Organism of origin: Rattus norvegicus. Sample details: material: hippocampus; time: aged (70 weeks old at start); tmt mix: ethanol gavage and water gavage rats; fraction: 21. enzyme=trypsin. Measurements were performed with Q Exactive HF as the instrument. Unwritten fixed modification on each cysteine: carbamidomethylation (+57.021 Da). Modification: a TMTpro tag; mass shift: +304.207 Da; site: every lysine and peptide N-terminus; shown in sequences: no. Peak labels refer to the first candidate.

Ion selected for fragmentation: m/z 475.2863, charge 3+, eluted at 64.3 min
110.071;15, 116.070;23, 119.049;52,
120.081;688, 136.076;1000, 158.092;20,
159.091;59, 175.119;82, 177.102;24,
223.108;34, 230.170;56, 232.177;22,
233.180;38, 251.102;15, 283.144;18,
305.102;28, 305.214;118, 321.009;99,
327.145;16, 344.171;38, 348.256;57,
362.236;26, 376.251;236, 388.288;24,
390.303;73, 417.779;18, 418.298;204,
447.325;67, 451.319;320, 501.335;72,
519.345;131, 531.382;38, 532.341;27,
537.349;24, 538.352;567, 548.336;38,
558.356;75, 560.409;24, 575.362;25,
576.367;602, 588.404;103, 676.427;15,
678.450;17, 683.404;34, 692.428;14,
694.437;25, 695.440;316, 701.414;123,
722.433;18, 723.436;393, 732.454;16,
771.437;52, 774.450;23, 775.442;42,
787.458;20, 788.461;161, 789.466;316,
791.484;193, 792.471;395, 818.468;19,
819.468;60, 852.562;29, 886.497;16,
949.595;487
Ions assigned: {"Imm-F": 120.081, "Imm-Y": 136.076, "internal YS-CO": 223.108, "internal YS": 251.102, "cleaved tag": 305.214, "a(1)": 390.303, "b(1)": 418.298, "y(1)": 451.319, "b(2)-H2O": 501.335, "b(2)": 519.345, "y(2)": 538.352, "b(3)-H2O": 558.356, "b(3)": 576.367, "y(3)-H2O": 683.404, "a(4)": 695.440, "y(3)": 701.414, "b(4)": 723.436, "b(5)": 886.497}
Possible sequences:
1. LTGFYSK	firm
Chemical formula: C55[13C]14H108N10[15N]4O17 | Calculated mass: 1422.8368 Da | Intensity explained: 60% | Bonds covered: 6 of 6 | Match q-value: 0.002 | Observed mass: 1422.837 Da | Stretches of unproven order: none